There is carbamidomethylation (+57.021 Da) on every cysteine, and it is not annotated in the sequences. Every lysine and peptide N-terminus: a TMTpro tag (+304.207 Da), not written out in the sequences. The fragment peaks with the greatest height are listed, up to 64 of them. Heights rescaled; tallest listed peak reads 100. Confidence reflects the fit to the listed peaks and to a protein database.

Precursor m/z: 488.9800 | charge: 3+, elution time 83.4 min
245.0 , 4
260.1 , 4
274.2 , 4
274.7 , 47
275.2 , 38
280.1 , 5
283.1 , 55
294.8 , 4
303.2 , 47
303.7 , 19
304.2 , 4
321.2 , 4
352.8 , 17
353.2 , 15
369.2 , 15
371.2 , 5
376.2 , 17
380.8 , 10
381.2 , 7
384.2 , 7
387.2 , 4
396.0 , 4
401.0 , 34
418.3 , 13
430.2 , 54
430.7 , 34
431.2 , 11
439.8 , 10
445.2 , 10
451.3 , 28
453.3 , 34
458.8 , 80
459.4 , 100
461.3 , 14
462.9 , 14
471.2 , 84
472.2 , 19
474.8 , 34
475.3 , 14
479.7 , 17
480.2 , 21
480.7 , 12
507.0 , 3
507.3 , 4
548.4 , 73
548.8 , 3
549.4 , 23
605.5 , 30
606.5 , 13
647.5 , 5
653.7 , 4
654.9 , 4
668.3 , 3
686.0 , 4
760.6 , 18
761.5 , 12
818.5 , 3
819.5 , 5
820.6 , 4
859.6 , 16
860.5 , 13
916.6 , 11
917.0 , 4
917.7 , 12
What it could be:
- VGWIVGPK selected as M+1	0.90
PTMs: only the fixed ones
Elemental formula: C58[13C]14H116N12[15N]4O15
Explained intensity: 34%
Backbone bonds with an ion: 6 of 7
Observed mass: 1463.918 Da (M+1 peak)
Assignments:
245.0 , 4 = n/a
260.1 , 4 = n/a
274.2 , 4 = n/a
274.7 , 47 = n/a
275.2 , 38 = n/a
280.1 , 5 = n/a
283.1 , 55 = n/a
294.8 , 4 = n/a
303.2 , 47 = y3(2+)
303.7 , 19 = n/a
304.2 , 4 = n/a
321.2 , 4 = n/a
352.8 , 17 = y4(2+)
353.2 , 15 = n/a
369.2 , 15 = n/a
371.2 , 5 = n/a
376.2 , 17 = n/a
380.8 , 10 = b4(2+)
381.2 , 7 = n/a
384.2 , 7 = n/a
387.2 , 4 = n/a
396.0 , 4 = n/a
401.0 , 34 = n/a
418.3 , 13 = n/a
430.2 , 54 = b5(2+)
430.7 , 34 = n/a
431.2 , 11 = n/a
439.8 , 10 = n/a
445.2 , 10 = n/a
451.3 , 28 = y1
453.3 , 34 = n/a
458.8 , 80 = b6(2+)
459.4 , 100 = n/a
461.3 , 14 = b2
462.9 , 14 = n/a
471.2 , 84 = n/a
472.2 , 19 = n/a
474.8 , 34 = n/a
475.3 , 14 = n/a
479.7 , 17 = n/a
480.2 , 21 = n/a
480.7 , 12 = n/a
507.0 , 3 = n/a
507.3 , 4 = b7(2+)
548.4 , 73 = y2
548.8 , 3 = n/a
549.4 , 23 = n/a
605.5 , 30 = y3
606.5 , 13 = y3 13C
647.5 , 5 = b3
653.7 , 4 = n/a
654.9 , 4 = n/a
668.3 , 3 = n/a
686.0 , 4 = n/a
760.6 , 18 = b4
761.5 , 12 = n/a
818.5 , 3 = n/a
819.5 , 5 = n/a
820.6 , 4 = n/a
859.6 , 16 = b5
860.5 , 13 = n/a
916.6 , 11 = b6
917.0 , 4 = n/a
917.7 , 12 = n/a

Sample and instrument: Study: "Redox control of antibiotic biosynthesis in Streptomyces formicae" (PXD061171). Source organism: Streptomyces formicae. Conditions of this sample: material: whole-cell biomass; medium: SFM agar; time: 5 days growth. Digestion was done with trypsin. MS/MS on Orbitrap Eclipse, fragmentation by CID. MS2 resolution: low (0.5 m/z tolerance).